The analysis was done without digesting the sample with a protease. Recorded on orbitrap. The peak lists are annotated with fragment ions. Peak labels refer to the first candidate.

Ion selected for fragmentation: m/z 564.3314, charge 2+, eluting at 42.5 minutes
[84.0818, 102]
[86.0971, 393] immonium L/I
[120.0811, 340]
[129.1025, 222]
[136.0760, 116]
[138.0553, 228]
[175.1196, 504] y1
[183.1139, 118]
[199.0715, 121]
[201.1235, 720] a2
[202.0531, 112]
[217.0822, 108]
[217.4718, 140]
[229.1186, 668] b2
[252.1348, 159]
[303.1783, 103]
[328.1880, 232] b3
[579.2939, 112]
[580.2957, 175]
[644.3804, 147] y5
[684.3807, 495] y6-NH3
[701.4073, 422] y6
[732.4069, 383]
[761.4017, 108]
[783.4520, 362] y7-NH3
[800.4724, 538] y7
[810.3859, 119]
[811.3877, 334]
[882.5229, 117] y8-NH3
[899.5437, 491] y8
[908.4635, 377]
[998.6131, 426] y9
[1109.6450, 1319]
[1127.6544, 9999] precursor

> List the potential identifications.
EVVVGAERLR
Est. probability: 0.99

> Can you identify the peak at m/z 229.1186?
The ion at m/z 229.1186 is b2, corresponding to the first 2 residues (EV), charge 1+.

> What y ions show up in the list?
y1, y5, y6, y7, y8 and y9.

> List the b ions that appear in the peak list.
b2 and b3.

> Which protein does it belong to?
Delta-sarcoglycan (SGCD, Q92629), residues 155 to 164.